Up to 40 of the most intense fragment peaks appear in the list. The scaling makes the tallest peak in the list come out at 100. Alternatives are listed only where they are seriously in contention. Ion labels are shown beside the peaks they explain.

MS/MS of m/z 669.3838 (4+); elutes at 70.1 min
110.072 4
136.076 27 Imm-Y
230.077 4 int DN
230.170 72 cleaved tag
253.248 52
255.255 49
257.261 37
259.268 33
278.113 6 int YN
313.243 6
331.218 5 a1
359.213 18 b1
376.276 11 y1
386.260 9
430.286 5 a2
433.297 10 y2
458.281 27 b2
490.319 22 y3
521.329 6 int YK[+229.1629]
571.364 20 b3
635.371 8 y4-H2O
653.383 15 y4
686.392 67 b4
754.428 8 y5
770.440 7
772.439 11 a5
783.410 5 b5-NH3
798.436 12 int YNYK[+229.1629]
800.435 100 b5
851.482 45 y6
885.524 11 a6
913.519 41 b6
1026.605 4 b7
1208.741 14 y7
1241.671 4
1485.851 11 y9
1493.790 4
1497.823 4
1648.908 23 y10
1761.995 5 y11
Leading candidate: [+229.1629]-EVLDNLIYNYK[+229.1629]PTYGGK[+229.1629] (0.99)
Monoisotopic mass: 2673.4986 Da
Mass error: +2.8 ppm
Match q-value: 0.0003
Protein match: folate gamma-glutamyl hydrolase (KIW84_056597, A0A9D4X0Z7)
Residues: 307-323
Protein's organism: Pisum sativum
Observed mass: 2673.506 Da
Order not shown by the fragments: N9-Y10

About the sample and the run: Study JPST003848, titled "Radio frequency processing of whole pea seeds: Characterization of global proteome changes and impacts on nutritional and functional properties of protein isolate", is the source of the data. The sample was taken from Lathyrus oleraceus subsp. oleraceus. Conditions of this sample: material: seed protein isolate. Peptides were produced with trypsin as the protease. What were the spectra measured on? Q Exactive.